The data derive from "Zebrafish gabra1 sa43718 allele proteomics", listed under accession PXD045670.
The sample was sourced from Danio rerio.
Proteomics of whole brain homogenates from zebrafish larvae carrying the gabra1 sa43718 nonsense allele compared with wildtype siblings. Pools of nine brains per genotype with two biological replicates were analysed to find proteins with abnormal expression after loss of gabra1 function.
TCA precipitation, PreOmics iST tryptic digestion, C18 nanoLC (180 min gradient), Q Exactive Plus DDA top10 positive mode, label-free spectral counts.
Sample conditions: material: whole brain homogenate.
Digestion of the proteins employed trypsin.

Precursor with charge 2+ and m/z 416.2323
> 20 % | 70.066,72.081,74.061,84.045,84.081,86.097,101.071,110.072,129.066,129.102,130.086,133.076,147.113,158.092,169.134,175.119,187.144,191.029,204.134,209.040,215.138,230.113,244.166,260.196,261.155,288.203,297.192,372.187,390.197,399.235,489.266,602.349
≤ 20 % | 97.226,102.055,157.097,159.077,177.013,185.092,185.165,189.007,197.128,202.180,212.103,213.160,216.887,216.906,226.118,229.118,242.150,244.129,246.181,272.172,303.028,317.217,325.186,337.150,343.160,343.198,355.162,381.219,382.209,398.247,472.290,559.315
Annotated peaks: 147.113 -> y1, 261.155 -> y2, 390.197 -> y3, 489.266 -> y4, 602.349 -> y5, 129.066 -> b2, 230.113 -> b3, 343.198 -> b4, 129.102 -> y1-H2O, 130.086 -> y1-NH3, 244.129 -> y2-NH3, 372.187 -> y3-H2O, 212.103 -> b3-H2O, 325.186 -> b4-H2O, 101.071 -> a2, 343.160 -> int. VEN, 72.081 -> imm. V, 74.061 -> imm. T, 84.045 -> imm. E-H2O, 84.081 -> imm. K-NH3, 86.097 -> imm. L/I, 102.055 -> imm. E
Best hit: GATIVENK
Posterior probability: 99%
Molecular formula: C35H62N10O13
Calculated monoisotopic mass: 830.4498 Da
Error: +0.3 ppm
Bond coverage: 6 of 7
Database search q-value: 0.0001
Protein: glutamate dehydrogenase [NAD(P)(+)] (glud1b, Q6P3L9)
Taxon: Danio rerio
Measured neutral mass: 830.450 Da